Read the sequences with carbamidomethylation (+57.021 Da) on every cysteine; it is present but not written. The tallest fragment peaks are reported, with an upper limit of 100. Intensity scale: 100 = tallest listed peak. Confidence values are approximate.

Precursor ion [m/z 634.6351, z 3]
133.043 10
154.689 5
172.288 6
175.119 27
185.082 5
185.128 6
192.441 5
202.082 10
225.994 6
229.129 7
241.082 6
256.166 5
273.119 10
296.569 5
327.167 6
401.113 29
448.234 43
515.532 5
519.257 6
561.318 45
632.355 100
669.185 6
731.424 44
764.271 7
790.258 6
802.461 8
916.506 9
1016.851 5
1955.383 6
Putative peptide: EECFSFVSNAVALAMAR
Confidence in the match: 90%
Formula: C82H128N22O26S2
Calculated mass: 1900.8812 Da
Error: +1.2 ppm
Matched intensity: 82%
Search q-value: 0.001
Measured neutral mass: 1900.883 Da
What each peak is: 133.043 is imm. C(cam), 175.119 is y(1), 185.128 is internal AL, 202.082 is internal SN, 229.129 is y(2)-NH3, 241.082 is b(2)-H2O, 256.166 is internal ALA, 273.119 is internal SNA, 401.113 is b(3)-H2O, 448.234 is y(4), 561.318 is y(5), 632.355 is y(6), 731.424 is y(7), 802.461 is y(8), 916.506 is y(9)

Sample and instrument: Proteolysis was carried out with trypsin. Instrument for these spectra: Q Exactive.